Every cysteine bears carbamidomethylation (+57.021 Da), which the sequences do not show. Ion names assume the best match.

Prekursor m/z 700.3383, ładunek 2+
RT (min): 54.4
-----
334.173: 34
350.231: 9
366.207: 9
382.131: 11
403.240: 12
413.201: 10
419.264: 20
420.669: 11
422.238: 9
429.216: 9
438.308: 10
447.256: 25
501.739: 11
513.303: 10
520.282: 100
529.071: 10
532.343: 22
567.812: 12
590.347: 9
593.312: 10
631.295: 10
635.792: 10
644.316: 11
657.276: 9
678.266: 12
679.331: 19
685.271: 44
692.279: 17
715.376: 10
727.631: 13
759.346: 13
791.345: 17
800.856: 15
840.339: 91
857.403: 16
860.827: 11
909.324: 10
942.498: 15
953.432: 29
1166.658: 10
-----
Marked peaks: 334.173 (b3); 419.264 (a4); 447.256 (b4); 840.339 (y7); 953.432 (y8)
Best hit: GYLLLPGCPCLH
Reliability: 55%
Not ruled out: anything else (45%)
Neutral mass: 1398.662 Da

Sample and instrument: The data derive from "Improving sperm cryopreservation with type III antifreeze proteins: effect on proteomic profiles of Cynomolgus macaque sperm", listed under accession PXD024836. Experimental condition: organism: Macaca fascicularis; material: sperm. Proteins were proteolysed with trypsin. For these measurements the instrument was timsTOF Pro.